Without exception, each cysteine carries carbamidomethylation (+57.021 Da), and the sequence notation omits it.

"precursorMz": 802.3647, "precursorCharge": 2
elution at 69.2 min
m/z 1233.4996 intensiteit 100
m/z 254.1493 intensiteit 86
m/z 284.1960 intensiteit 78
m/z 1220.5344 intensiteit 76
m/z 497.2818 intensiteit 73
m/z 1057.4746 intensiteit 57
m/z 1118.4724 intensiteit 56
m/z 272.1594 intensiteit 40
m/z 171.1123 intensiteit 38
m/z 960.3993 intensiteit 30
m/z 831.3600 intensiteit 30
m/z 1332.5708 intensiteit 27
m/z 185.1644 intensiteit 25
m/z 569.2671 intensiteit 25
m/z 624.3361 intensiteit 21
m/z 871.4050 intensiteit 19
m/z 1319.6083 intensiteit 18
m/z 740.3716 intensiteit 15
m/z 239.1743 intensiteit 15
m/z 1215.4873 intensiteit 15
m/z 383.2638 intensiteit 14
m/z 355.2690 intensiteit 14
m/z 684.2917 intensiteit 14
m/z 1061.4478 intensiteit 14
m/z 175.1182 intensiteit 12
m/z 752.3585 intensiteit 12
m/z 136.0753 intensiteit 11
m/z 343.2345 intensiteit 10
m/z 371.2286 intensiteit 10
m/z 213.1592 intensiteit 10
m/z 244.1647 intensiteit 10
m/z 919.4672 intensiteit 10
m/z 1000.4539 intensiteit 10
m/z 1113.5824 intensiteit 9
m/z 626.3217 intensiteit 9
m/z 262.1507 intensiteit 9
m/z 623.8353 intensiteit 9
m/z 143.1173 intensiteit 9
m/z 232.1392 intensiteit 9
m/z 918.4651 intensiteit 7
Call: GTLVDGTEFDSSYGR - 0.99
Elemental formula: C68H102N18O27
Bond coverage: 10 of 14
Order not shown by the fragments: G1-L3, S11-Y13
Peak identities:
1233.50: y11
254.15: b3-H2O
1118.47: y10
272.16: b3
960.40: y8
831.36: y7
1332.57: y12
185.16: int LV-CO
569.27: y5
1215.49: y11-H2O
684.29: y6
1061.45: y9
175.12: y1
136.08: Y immonium
343.23: a4
371.23: b4
213.16: int LV
244.16: a3
232.14: y2
Looks chimeric with: VALVYGQMNEPPGAR [z=2] - b2 171.11, b3 284.20, b4 383.26, y5 497.28, y6 626.32, y8 871.41

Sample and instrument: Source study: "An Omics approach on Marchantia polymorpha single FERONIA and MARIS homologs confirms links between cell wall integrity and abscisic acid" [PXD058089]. The sample material stems from Marchantia polymorpha. The sample: run type: fraction series; material: thallus with rhizoids; pooled conditions: Tak-1, Tak-2, Mpfer-1, Mpmri-1; extract: strong cation exchange fractionation; fraction: SCX fraction 5. Protein digestion was performed with trypsin. Which instrument and fragmentation? Q Exactive Plus and HCD.